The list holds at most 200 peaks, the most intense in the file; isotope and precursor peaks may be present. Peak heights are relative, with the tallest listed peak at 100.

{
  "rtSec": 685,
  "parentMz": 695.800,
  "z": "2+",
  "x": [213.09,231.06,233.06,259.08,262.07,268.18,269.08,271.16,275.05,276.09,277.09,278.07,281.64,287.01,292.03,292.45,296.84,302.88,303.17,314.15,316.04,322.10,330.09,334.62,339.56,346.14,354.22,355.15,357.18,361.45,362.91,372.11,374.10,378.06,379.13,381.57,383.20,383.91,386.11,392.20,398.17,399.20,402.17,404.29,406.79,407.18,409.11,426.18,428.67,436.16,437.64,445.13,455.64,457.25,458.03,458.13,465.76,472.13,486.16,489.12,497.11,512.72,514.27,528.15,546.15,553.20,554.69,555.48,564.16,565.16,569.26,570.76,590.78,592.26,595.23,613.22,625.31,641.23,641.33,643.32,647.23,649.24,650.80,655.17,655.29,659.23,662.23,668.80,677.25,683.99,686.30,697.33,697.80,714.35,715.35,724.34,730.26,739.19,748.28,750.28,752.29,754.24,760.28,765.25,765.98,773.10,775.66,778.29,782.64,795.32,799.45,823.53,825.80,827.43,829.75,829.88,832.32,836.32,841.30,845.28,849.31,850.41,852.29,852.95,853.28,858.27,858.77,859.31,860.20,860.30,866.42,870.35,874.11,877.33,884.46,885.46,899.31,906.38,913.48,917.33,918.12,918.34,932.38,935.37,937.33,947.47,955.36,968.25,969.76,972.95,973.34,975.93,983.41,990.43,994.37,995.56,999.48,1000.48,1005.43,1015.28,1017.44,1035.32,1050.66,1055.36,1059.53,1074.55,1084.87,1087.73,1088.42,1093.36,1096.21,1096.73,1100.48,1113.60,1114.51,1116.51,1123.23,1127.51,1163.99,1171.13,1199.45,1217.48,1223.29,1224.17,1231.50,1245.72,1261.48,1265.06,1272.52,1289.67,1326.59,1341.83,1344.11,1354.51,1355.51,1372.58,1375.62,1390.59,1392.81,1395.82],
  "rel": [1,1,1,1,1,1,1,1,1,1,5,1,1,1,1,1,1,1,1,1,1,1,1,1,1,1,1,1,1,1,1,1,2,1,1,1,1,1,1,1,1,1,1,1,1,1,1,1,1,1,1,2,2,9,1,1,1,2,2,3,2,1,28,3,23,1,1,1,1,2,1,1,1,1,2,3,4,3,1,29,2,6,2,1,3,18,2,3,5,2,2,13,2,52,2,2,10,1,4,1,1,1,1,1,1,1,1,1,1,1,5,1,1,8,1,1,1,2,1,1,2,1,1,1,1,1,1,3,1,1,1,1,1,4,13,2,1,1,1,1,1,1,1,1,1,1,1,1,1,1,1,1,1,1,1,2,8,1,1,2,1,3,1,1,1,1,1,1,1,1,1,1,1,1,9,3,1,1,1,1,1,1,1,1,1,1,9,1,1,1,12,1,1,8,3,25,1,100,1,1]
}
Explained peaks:
303.17 y2
457.25 y4
514.27 y5
643.32 y6
714.35 y7
827.43 y8
884.46 y9
999.48 y10
1114.51 y11
277.09 b2
564.16 b5
677.25 b6
748.28 b7
877.33 b8
1088.42 b11
383.20 y3-NH3
625.31 y6-H2O
213.09 b2-CH4SO
259.08 b2-H2O
374.10 b3-H2O
489.12 b4-H2O
546.15 b5-H2O
659.23 b6-H2O
730.26 b7-H2O
859.31 b8-H2O
870.35 b9-CH4SO
973.34 b10-H2O
1199.45 b12-NH3
649.24 a6
1390.59 prec
231.06 int. DD
357.18 int. DGLA
715.35 y7 isotope
885.46 y9 isotope
1000.48 y10 isotope
Best hit: EM(ox)DDGLAEGGPQR [99%]
Modified residues: oxidation on M2; Elemental formula: C54H87N17O24S; Theoretical neutral mass: 1389.5831 Da; Explained intensity: 64%; Bond coverage: 9 of 12; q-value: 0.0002; From protein: Protein lin-37 homolog (LIN37, Q96GY3); Residues: 79-91; Neutral mass: 1389.585 Da

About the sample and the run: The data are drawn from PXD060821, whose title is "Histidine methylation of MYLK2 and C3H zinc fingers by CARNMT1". Species listed for the study: Caenorhabditis elegans and Homo sapiens. The digesting enzyme was trypsin. Mass spectrometer: timsTOF Pro.